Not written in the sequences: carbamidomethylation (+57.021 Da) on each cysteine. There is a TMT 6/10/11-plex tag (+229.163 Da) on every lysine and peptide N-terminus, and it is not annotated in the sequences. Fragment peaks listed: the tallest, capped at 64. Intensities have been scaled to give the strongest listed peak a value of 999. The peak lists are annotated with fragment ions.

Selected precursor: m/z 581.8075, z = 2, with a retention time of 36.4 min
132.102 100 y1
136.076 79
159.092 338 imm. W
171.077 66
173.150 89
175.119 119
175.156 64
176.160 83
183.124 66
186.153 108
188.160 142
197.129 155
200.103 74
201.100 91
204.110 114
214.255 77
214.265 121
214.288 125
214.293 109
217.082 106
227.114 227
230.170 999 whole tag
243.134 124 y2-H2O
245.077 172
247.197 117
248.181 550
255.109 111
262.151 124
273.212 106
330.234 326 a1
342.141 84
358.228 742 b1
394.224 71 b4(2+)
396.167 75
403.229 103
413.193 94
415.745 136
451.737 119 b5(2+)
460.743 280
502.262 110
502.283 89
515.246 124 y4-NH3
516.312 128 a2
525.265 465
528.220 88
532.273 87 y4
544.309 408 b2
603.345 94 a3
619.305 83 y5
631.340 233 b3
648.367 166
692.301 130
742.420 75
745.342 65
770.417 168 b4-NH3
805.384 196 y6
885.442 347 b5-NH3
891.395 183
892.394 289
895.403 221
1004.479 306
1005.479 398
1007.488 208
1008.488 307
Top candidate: QWSRDEL - 98%
Modified residues: only the fixed ones | Molecular formula: C48[13C]4H80N13[15N]O16 | Matched intensity: 40% | Bonds covered: 6 of 6 | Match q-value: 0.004 | From protein: Protein-L-isoaspartate O-methyltransferase (Pcmt1, E0CYV0) | Protein's organism: Mus musculus | Order taken from the database: none

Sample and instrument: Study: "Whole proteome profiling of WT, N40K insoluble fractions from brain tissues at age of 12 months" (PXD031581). The sample was prepared from Mus musculus. The proteins were cleaved with trypsin. Setup: Q Exactive HF, HCD.